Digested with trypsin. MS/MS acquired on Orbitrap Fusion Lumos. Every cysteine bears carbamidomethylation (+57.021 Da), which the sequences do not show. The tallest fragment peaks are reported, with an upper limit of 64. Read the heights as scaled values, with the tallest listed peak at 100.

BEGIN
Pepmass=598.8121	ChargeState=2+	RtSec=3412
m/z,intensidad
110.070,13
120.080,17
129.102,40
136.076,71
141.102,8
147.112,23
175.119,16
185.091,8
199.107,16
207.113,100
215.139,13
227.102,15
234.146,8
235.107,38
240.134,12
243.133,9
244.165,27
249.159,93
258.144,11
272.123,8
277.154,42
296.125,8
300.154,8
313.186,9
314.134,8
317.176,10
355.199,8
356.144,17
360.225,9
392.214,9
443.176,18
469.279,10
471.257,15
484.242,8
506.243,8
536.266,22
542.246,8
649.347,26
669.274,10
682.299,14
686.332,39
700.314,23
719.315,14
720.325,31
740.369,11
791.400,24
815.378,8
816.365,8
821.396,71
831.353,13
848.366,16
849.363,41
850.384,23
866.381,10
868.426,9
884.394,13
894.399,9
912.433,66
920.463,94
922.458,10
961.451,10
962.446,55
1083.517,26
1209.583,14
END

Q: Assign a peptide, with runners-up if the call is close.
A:
1. IYVGDLGSSASK | near certain

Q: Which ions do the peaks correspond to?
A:
  147.112 y1
  234.146 y2
  392.214 y4
  536.266 y6
  649.347 y7
  821.396 y9
  920.463 y10
  1083.517 y11
  277.154 b2
  129.102 y1-H2O
  249.159 a2
  272.123 internal VGD
  136.076 Imm-Y
Likely interfering peptide: KEPEESPSPESPEEPK (3+), giving y2 244.165, b2 258.144, b3 355.199, y6 686.332, b6 700.314, y7 815.378, b8 884.394, y8 912.433